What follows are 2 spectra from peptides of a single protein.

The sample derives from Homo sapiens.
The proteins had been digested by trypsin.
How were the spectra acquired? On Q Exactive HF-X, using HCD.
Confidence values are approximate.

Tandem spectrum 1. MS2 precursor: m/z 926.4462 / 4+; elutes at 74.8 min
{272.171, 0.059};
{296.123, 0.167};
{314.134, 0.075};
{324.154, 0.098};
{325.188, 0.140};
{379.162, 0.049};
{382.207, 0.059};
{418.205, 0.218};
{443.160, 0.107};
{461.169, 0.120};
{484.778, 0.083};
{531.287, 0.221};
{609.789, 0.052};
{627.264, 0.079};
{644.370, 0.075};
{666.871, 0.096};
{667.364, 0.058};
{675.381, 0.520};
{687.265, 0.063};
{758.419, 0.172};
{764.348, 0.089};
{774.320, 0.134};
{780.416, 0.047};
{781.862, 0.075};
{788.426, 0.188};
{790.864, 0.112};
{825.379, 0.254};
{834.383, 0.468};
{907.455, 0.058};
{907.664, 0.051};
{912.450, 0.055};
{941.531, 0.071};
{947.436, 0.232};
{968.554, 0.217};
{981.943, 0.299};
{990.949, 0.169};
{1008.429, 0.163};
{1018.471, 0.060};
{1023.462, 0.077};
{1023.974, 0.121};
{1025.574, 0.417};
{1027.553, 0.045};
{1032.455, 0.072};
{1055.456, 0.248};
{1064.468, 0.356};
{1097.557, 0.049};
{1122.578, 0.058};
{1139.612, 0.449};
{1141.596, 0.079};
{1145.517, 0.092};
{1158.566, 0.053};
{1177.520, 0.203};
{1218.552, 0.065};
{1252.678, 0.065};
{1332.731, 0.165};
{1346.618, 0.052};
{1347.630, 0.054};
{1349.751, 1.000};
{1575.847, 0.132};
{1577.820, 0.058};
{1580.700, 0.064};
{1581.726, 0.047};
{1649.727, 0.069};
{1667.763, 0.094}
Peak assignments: [(314.134, "b5(2+)"), (324.154, "int PEP"), (325.188, "int PLN"), (382.207, "int PLNG"), (418.205, "y4"), (461.169, "int PESM(+15.99)"), (484.778, "y9(2+)"), (531.287, "y5"), (609.789, "b10(2+)"), (627.264, "b5"), (644.370, "y6"), (666.871, "y13-NH3(2+)"), (675.381, "y13(2+)"), (687.265, "int PESM(+15.99)PE"), (758.419, "y7"), (774.320, "b6"), (781.862, "b13-H2O(2+)"), (788.426, "y15(2+)"), (790.864, "b13(2+)"), (825.379, "b14-H2O(2+)"), (834.383, "b14(2+)"), (947.436, "b16(2+)"), (968.554, "y9"), (981.943, "b17-H2O(2+)"), (990.949, "b17(2+)"), (1008.429, "b8"), (1025.574, "y10"), (1055.456, "b18-H2O(2+)"), (1064.468, "b18(2+)"), (1122.578, "y11-NH3"), (1139.612, "y11"), (1177.520, "b20(2+)"), (1218.552, "b10"), (1252.678, "y12"), (1332.731, "y13-NH3"), (1346.618, "b11"), (1347.630, "b11 13C"), (1349.751, "y13"), (1575.847, "y15"), (1580.700, "b13"), (1649.727, "b14-H2O"), (1667.763, "b14")]
Putative IDs:
  MTEQHFPHPIQSFSPESM(+15.99)PEPLNGPINILGEGR (confidence 99%)

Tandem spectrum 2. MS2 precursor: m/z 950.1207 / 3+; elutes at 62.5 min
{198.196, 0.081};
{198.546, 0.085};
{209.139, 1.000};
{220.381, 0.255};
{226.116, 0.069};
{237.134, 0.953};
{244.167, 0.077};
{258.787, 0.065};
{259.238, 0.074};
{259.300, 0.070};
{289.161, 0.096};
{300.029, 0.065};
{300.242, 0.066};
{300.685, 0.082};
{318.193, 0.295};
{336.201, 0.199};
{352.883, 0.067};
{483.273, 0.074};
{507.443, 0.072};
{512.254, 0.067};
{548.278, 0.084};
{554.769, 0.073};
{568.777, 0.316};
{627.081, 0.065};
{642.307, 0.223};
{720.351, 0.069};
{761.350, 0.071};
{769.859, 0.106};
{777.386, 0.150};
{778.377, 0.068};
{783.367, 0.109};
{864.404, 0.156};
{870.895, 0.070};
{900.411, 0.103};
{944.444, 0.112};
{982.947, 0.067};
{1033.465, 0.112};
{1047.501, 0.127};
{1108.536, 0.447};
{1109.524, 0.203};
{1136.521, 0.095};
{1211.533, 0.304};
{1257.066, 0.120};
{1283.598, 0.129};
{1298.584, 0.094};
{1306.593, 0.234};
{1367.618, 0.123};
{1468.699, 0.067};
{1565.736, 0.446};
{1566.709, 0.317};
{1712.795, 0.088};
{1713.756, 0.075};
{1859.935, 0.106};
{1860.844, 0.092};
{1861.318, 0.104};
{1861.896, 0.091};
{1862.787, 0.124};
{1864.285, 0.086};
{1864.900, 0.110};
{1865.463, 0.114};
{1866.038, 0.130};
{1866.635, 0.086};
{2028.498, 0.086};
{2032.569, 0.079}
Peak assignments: [(209.139, "a2"), (237.134, "b2"), (289.161, "y3"), (318.193, "b3-H2O"), (336.201, "b3"), (483.273, "b4"), (548.278, "y6"), (554.769, "y12(2+)"), (568.777, "b10(2+)"), (642.307, "b11(2+)"), (720.351, "y8"), (761.350, "b14-NH3(2+)"), (769.859, "b14(2+)"), (777.386, "y9"), (783.367, "y17(2+)"), (864.404, "y10"), (870.895, "b16(2+)"), (944.444, "precursor-NH3(3+)"), (1108.536, "y12"), (1136.521, "b10"), (1211.533, "y13"), (1257.066, "y25(2+)"), (1283.598, "b11"), (1306.593, "y26(2+)"), (1367.618, "y15"), (1468.699, "y16"), (1565.736, "y17"), (1712.795, "y18")]
Putative IDs:
  HVVFTAETHNFPTGVCPFSGATTGTGGR (confidence 99%)

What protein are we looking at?
Phosphoribosylformylglycinamidine synthase (PFAS, O15067).

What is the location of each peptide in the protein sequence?
MTEQHFPHPIQSFSPESMPEPLNGPINILGEGR (149-181), HVVFTAETHNFPTGVCPFSGATTGTGGR (303-330).

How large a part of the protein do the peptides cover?
Covered residues: 61/1338 (5%).